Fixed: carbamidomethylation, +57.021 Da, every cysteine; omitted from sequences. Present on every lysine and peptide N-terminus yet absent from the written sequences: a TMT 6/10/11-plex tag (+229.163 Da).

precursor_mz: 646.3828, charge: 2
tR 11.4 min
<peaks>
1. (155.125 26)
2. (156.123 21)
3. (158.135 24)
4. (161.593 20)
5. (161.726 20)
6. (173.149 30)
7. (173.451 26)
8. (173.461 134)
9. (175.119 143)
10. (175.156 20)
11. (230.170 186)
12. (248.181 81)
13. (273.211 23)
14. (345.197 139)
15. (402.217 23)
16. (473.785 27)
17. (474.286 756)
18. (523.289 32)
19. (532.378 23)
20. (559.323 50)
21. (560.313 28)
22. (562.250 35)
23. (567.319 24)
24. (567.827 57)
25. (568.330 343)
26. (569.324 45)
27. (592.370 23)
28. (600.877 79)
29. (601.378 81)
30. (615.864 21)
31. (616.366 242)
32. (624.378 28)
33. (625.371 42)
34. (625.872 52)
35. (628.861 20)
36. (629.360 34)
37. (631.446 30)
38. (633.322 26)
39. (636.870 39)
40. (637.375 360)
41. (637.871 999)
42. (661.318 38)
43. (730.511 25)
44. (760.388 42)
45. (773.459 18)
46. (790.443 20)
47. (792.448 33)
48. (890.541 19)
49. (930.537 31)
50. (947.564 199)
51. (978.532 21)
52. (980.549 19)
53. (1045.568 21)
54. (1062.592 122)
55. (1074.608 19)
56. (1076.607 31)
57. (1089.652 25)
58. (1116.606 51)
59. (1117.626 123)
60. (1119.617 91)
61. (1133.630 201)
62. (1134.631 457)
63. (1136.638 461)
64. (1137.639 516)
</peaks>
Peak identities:
175.12	y1 +R
532.38	y2 +K
631.45	y3 +V
730.51	y4 +V
890.54	y5 +C
947.56	y6 +G
474.29	y6(2+)
345.20	b1 +N[+0.9840]
402.22	b2 +G
562.25	b3 +C
661.32	b4 +V
760.39	b5 +V
1117.63	b6 +K
559.32	b6(2+)
930.54	y6-NH3
633.32	a4
1089.65	a6
637.38	precursor-H2O(2+)
637.87	precursor-NH3(2+)
230.17	tag ion
Peptide: N[+0.9840]GCVVKR
Probability correct: 99%
Modifications: deamidation on N1; Matched intensity: 47%; Backbone bonds with an ion: 6 of 6

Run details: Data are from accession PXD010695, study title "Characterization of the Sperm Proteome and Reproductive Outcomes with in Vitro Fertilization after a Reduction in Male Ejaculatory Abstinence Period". Sample source (organism): Homo sapiens. Conditions of this sample: material: sperm from semen; clinical group: normal. Proteins were cut into peptides with trypsin. Acquisition: HCD on Orbitrap Fusion.